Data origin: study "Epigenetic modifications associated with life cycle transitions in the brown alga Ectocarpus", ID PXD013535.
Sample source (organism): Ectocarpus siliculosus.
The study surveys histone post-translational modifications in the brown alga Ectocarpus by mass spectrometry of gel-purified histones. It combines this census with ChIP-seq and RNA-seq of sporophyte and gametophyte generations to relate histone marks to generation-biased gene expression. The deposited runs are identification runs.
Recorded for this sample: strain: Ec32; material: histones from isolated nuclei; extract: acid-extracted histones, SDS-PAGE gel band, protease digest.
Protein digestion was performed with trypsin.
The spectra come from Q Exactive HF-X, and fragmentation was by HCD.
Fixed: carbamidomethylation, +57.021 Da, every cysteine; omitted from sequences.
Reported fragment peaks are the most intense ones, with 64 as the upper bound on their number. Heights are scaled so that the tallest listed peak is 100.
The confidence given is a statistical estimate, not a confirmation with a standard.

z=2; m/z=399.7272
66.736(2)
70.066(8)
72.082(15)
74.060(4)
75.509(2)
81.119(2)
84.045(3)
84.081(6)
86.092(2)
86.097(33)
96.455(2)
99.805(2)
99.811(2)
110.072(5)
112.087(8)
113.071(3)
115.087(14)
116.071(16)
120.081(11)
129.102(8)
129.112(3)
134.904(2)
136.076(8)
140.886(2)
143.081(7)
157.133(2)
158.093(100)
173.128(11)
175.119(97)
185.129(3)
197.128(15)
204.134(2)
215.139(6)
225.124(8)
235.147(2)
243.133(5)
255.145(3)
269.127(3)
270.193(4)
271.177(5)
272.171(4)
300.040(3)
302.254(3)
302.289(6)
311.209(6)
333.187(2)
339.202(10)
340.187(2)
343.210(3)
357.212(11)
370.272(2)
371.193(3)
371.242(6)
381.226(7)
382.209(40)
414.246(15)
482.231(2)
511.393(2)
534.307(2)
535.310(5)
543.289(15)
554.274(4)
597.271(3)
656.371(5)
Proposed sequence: AALEAAPR
Confidence in the match: very strong, 99%
Lower-ranked matches: none
Calculated monoisotopic mass: 797.4396 Da
Error: +0.4 ppm
Matched intensity: 57%
Bonds covered: 6 of 7
Species: Ectocarpus siliculosus
Precursor neutral mass: 797.440 Da
Order not shown by the fragments: none
Peaks accounted for:
m/z 70.066: P immonium
m/z 84.045: E-H2O immonium
m/z 86.097: L/I immonium
m/z 112.087: R-NH3 immonium
m/z 115.087: a2
m/z 129.112: R immonium
m/z 143.081: b2
m/z 157.133: internal AL-CO
m/z 158.093: y1-NH3
m/z 175.119: y1
m/z 185.129: internal AL
m/z 215.139: internal LE-CO
m/z 225.124: internal LE-H2O
m/z 243.133: internal LE
m/z 255.145: y2-NH3
m/z 272.171: y2
m/z 343.210: y3
m/z 414.246: y4
m/z 543.289: y5
m/z 656.371: y6